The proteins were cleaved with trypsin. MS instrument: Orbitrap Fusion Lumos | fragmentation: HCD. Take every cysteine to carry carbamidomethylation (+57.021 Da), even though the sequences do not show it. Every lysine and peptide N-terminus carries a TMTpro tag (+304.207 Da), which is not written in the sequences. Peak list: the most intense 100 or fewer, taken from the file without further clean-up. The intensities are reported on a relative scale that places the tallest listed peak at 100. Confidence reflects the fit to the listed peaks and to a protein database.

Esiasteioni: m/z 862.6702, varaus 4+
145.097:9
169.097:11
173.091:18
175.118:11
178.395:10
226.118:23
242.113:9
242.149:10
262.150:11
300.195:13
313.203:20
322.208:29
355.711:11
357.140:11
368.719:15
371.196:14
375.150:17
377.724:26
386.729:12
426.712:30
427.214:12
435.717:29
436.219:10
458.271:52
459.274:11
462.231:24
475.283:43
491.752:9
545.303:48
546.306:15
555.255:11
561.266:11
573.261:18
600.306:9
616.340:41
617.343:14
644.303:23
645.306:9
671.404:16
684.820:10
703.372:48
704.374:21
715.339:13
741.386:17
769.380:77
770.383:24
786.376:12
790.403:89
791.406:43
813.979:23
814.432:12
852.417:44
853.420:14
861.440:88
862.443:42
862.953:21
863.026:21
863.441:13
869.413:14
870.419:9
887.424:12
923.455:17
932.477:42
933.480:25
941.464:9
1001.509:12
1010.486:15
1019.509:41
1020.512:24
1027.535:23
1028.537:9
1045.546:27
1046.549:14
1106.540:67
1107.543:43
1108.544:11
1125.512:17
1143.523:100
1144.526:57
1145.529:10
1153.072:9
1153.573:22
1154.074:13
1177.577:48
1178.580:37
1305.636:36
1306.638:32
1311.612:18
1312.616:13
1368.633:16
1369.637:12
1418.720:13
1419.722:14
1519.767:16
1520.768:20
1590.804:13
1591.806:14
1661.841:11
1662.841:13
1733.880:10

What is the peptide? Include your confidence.
TS(+79.97)PVTASDPAGPSYAAATLQASSAASSASPVSR
How sure: almost certain

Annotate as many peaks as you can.
1143.523: b8, 790.403: y8, 769.380: b4, 1106.540: y12, 1144.526: b8+i, 458.271: y4, 1177.577: y13, 703.372: y7, 545.303: y5, 852.417: b5-H2O, 1107.543: y12+i, 475.283: b2-H3PO4, 791.406: y8+i, 932.477: y10, 616.340: y6, 1019.509: y11, 1178.580: y13+i, 1305.636: y14, 1306.638: y14+i, 1045.546: b8-H3PO4, 933.480: y10+i, 770.383: b4+i, 1020.512: y11+i, 226.118: internal PAG, 1153.573: y25(2+)+i, 704.374: y7+i, 1520.768: y16+i, 573.261: b2, 1311.612: b10, 173.091: internal TA, 923.455: b6-H2O, 741.386: a4, 375.150: internal TASD, 1125.512: b8-H2O, 671.404: b4-H3PO4, 1519.767: y16, 1368.633: b11, 546.306: y5+i, 1010.486: b7-H2O, 617.343: y6+i, 1046.549: b8-H3PO4+i, 853.420: b5-H2O+i, 1591.806: y17+i, 1419.722: y15+i, 1154.074: y25(2+)+2i, 1418.720: y15, 1590.804: y17, 1312.616: b10+i, 1662.841: y18+i, 1369.637: b11+i, 169.097: internal PA, 459.274: y4+i, 262.150: y2, 175.118: y1, 561.266: internal PSYAAA, 1108.544: y12+2i, 1661.841: y18, 1145.529: b8+2i, 242.149: internal LQ, 1153.072: y25(2+), 145.097: internal TA-CO, 941.464: b6, 242.113: internal GPS

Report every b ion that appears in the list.
b2, b4, b6, b8, b10 and b11.

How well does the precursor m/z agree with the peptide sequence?
Using the theoretical m/z of 862.6705, one obtains an error of -0.3 ppm.

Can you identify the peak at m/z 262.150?
The peak at m/z 262.150 belongs to y2, i.e. the last 2 residues (SR), charge 1+.

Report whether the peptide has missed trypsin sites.
None were missed.